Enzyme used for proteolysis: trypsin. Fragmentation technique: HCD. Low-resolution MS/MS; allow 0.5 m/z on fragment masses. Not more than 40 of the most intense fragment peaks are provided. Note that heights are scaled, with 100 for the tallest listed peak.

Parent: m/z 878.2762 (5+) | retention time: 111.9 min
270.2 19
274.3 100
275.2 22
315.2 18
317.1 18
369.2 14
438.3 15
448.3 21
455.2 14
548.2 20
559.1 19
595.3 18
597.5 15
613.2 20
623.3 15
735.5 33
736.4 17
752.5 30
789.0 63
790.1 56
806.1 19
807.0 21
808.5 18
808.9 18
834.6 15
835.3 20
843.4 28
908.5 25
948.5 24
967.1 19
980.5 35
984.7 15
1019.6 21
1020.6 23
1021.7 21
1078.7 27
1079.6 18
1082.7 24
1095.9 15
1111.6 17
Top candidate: [Carbamidomethyl]-LLSHSLLVTLAC[Carbamidomethyl]HLPNDFTPAVHASLDKFLANVSTVLTSK (25%); else LLSH[Carbamidomethyl]SLLVTLAC[Carbamidomethyl]HLPNDFTPAVHASLDKFLANVSTVLTSK (10%); else none of these (65%)
Precursor neutral mass: 4386.345 Da
Peak annotations (first sequence): y5^2 at 274.3; y4 at 448.3; b5 at 595.3; y7 at 735.5; y7 isotope at 736.4; b14^2 at 808.5; y8 at 834.6; y9 at 948.5; y10 at 1019.6; b19^2 at 1095.9